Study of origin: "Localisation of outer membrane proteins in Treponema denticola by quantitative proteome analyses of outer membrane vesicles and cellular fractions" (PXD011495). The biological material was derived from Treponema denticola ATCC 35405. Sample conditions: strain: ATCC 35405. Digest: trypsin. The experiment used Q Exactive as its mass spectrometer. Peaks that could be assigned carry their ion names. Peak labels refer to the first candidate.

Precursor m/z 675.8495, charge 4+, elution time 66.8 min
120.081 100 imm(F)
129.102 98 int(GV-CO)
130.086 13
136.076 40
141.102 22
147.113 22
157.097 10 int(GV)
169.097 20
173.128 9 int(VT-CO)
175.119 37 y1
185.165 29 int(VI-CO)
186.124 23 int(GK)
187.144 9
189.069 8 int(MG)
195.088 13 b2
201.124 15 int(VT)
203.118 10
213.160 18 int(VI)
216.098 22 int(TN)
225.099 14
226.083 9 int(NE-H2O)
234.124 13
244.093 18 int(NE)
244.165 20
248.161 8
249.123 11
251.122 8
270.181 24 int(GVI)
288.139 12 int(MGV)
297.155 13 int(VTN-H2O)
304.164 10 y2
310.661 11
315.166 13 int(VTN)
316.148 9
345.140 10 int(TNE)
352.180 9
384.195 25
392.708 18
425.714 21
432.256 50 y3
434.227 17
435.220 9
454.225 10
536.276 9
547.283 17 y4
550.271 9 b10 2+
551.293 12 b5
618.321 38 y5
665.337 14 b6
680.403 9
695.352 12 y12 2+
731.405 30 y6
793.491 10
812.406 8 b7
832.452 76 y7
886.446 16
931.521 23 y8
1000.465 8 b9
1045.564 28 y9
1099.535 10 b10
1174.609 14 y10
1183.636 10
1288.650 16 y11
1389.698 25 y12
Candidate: HGKDINFMGVIVTNENVTLADKER
Estimated confidence: 0.99
Could also be: none
Mods: none | Elemental formula: C116H190N34O38S | Precursor mass error: -0.4 ppm | Explained intensity: 69% | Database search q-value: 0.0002 | Measured neutral mass: 2699.369 Da | Stretches of unproven order: H1-G2, K3-I5, M8-G9, I11-V12